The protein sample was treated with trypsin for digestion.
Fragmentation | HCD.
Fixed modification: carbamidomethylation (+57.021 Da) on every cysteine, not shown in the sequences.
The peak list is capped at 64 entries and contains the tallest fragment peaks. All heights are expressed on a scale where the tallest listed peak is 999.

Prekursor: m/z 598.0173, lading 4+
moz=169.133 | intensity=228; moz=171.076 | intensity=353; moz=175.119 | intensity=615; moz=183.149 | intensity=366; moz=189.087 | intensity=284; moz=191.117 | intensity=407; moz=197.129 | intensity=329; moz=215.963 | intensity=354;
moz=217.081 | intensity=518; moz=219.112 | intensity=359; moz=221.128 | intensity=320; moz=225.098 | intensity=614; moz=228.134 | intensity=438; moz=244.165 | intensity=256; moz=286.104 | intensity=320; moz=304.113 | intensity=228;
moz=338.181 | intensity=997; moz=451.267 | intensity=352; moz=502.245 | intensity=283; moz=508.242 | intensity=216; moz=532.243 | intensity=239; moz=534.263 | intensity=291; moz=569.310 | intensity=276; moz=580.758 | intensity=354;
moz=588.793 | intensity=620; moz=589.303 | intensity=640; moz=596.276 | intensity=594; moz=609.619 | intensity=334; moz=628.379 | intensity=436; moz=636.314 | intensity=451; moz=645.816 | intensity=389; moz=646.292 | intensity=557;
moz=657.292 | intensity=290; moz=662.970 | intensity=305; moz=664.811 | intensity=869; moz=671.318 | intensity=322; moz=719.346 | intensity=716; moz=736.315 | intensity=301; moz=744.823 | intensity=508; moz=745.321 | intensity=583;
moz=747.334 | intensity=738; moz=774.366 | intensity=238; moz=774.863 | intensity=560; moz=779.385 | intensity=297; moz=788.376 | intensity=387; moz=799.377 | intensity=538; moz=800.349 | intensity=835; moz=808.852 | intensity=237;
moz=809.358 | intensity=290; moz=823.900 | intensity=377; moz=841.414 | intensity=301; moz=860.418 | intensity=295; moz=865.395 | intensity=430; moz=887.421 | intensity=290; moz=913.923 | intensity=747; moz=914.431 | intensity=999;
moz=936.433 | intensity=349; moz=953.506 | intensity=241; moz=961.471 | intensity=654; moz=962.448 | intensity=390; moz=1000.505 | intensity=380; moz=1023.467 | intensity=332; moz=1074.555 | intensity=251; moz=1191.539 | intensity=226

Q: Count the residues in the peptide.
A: Its length is 20 residues.

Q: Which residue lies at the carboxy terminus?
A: R, arginine.

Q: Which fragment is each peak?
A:
mz,ion
175.119,y1 +R
636.314,y5
799.377,y6 +Y
936.433,y7 +H
1023.467,y8 +S
580.758,y9^2+ +H
664.811,y11^2+ +PA
744.823,y12^2+ +C
808.852,y13^2+ +Q
865.395,y14^2+ +L
913.923,y15^2+ +P
609.619,y15^3+
662.970,y16^3+ +C
217.081,b2 +TD
304.113,b3 +S
736.315,y12-17^2+
800.349,y13-17^2+
286.104,b3-18
189.087,a2
745.321,y12^2+ iso1
809.358,y13^2+ iso1
914.431,y15^2+ iso1

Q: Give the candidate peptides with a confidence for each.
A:
- TDSVCPLQCPAHSHYSICTR | 99%
Looks chimeric with: GAVQFVTQYQHSSGQR (3+, m/z 598.30): b3 228.134, y5 534.263, y6 671.318, y8 962.448